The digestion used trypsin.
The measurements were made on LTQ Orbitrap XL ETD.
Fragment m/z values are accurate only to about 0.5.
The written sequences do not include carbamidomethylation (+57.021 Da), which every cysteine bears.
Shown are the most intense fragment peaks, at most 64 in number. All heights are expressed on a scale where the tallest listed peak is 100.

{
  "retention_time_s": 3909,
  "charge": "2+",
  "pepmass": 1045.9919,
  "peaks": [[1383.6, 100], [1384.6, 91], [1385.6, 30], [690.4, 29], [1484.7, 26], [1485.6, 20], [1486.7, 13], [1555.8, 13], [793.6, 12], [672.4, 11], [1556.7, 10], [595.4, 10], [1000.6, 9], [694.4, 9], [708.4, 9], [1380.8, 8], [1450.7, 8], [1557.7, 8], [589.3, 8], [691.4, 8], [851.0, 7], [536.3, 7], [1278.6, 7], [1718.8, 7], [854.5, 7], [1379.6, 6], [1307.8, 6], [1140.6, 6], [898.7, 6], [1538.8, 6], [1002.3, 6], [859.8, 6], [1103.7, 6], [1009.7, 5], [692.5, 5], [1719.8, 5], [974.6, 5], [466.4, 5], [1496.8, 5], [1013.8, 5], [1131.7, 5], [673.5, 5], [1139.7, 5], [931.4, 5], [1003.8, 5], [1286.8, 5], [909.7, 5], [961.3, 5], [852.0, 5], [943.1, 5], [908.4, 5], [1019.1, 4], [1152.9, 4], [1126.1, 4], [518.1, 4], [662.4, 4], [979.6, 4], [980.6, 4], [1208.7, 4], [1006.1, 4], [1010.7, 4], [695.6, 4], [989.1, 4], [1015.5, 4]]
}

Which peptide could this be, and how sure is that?
GSEVYATPFCSVVVEDFGK (0.99)

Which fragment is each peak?
- 1383.6: y12
- 1384.6: y12 iso1
- 690.4: b7-H2O
- 1484.7: y13
- 1485.6: y13 iso1
- 1555.8: y14
- 793.6: y7
- 1556.7: y14 iso1
- 595.4: y5
- 694.4: y6
- 708.4: b7
- 589.3: b6-H2O
- 691.4: b7-H2O iso1
- 536.3: b5
- 1718.8: y15
- 1379.6: b13-H2O
- 1538.8: y14-NH3
- 1719.8: y15 iso1
- 466.4: y4
- 1496.8: b14
- 1139.7: y10
- 1286.8: y11
- 518.1: b5-H2O
- 979.6: y9
- 695.6: y6 iso1

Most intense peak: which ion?
m/z 1383.6 is assigned as y12, that is, the last 12 residues (PFCSVVVEDFGK), charge 1+.